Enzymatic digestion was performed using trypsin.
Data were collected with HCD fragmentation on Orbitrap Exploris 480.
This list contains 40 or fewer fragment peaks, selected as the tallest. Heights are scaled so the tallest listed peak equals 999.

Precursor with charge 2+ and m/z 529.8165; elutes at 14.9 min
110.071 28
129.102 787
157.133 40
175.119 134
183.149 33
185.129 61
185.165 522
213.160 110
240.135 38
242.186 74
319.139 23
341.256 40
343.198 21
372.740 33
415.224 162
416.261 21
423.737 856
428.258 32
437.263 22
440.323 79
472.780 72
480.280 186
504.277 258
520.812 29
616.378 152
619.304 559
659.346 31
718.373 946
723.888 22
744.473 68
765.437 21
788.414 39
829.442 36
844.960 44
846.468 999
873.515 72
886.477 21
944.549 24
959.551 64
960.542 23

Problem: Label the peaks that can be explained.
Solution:
y1: 175.119
y4: 504.277
y5: 619.304
y6: 718.373
y7: 846.468
y7++: 423.737
y8: 959.551
y8++: 480.280
b2: 213.160
b3: 341.256
b4: 440.323
y7-NH3: 829.442
y7-NH3++: 415.224
a2: 185.165
p-H2O++: 520.812
int(IK): 242.186
int(KVD): 343.198

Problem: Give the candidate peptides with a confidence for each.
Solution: VIKVDSIER
Probability correct: 99%
Could also be: none
Likely also present: LAEKSLLQR, charge 2, m/z 529.32; its peaks: b2 185.129, y3 416.261, y5 616.378, y6 744.473, y7 873.515, y8 944.549